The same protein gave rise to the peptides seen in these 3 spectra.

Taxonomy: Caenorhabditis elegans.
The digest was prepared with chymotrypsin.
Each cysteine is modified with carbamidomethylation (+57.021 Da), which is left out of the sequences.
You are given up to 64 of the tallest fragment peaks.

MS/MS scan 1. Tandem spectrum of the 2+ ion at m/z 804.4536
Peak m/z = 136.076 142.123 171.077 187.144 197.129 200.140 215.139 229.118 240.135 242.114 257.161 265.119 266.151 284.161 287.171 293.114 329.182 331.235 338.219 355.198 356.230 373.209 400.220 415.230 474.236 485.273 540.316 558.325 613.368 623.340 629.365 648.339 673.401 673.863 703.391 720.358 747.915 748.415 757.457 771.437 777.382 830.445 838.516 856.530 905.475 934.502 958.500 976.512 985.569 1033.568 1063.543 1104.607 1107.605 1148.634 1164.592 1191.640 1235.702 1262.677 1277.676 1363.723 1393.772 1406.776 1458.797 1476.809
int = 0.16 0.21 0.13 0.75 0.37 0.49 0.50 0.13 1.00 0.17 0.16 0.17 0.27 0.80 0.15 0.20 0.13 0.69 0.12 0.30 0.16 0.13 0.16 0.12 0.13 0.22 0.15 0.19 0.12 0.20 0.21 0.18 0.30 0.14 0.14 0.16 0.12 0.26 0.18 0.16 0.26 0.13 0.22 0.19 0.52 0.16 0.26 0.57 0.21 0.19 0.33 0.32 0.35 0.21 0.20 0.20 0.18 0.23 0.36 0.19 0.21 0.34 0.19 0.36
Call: ITSAKGAKVEYEKAL, firm, 99%
Assigned peaks: y3 at 331.235 | y5 at 623.340 | y10 at 1107.605 | y11 at 1235.702 | y13 at 1393.772 | y14++ at 747.915 | b2 at 215.139 | b4 at 373.209 | b6 at 558.325 | b7 at 629.365 | b8 at 757.457 | b9 at 856.530 | b10 at 985.569 | b11 at 1148.634 | b12 at 1277.676 | b13++ at 703.391 | b14 at 1476.809 | b2-H2O at 197.129 | b3-H2O at 284.161 | b4-H2O at 355.198 | b6-H2O at 540.316 | b9-H2O at 838.516 | b14-H2O at 1458.797 | a2 at 187.144 | internal-AK at 200.140 | internal-VE at 229.118 | internal-AKG at 257.161 | internal-EY-CO at 265.119 | internal-SAK at 287.171 | internal-EY at 293.114 | internal-EKA at 329.182 | internal-GAKV at 356.230 | imm(Y) at 136.076

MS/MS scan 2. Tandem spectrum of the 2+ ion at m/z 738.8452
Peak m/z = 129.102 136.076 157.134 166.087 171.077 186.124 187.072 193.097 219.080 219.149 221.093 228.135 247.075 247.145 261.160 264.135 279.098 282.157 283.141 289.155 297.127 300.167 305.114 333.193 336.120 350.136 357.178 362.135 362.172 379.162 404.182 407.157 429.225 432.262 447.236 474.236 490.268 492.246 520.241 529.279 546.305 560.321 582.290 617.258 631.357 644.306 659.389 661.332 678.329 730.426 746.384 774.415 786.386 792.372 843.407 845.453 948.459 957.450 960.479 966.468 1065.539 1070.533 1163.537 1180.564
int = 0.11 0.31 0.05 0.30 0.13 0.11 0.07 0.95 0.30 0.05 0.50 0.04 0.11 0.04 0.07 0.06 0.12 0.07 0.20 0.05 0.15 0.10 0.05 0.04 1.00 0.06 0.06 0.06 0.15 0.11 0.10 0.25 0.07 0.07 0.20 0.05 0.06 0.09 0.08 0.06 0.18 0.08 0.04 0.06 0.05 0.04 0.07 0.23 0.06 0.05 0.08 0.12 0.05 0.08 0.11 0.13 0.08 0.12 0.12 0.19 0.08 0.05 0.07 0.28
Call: GYDALNGKFVDMF, firm, 99%
Assigned peaks: y1 at 166.087 | y2 at 297.127 | y6 at 786.386 | y7 at 843.407 | y8 at 957.450 | y9 at 1070.533 | b2 at 221.093 | b3 at 336.120 | b4 at 407.157 | b5 at 520.241 | b9 at 966.468 | b10 at 1065.539 | b11 at 1180.564 | b6-NH3 at 617.258 | b9-H2O at 948.459 | b11-NH3 at 1163.537 | a2 at 193.097 | a4 at 379.162 | a5 at 492.246 | internal-GK at 186.124 | internal-DA at 187.072 | internal-DM-CO at 219.080 | internal-FV-CO at 219.149 | internal-LN at 228.135 | internal-DM at 247.075 | internal-FV at 247.145 | internal-YD at 279.098 | internal-NGK at 300.167 | internal-GKF at 333.193 | internal-YDA at 350.136 | internal-FVD at 362.172 | internal-GKFV at 432.262 | internal-NGKF at 447.236 | internal-KFVD at 490.268 | imm(Y) at 136.076

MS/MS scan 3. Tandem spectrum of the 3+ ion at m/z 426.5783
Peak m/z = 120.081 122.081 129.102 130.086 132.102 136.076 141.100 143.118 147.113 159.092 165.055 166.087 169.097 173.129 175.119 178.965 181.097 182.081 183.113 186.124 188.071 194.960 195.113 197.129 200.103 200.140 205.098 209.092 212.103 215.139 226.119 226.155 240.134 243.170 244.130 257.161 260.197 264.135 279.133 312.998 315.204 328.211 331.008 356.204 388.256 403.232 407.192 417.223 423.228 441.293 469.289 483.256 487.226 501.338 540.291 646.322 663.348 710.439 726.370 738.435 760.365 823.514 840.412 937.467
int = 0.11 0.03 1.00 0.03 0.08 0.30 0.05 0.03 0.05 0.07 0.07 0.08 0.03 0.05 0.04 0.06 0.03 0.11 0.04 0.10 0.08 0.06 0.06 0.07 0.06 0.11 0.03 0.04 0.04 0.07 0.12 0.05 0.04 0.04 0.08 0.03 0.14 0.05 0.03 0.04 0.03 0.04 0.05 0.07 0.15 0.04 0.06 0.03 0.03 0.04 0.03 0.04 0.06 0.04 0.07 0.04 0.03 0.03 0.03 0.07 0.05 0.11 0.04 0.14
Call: KDKYQNLGAKL, firm, 99%
Assigned peaks: y1 at 132.102 | y2 at 260.197 | y4 at 388.256 | y5 at 501.338 | b2 at 244.130 | b5 at 663.348 | y2-NH3 at 243.170 | b2-H2O at 226.119 | b5-NH3 at 646.322 | b6-NH3 at 760.365 | internal-GAK at 257.161 | internal-DKY at 407.192 | imm(Y) at 136.076

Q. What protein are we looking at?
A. Chaperonin homolog Hsp-60, mitochondrial (hsp-60, P50140).

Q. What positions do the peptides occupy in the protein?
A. KDKYQNLGAKL (78-88), ITSAKGAKVEYEKAL (220-234), GYDALNGKFVDMF (494-506).

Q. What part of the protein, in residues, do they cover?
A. Coverage by residue: 39 of 568 (7%).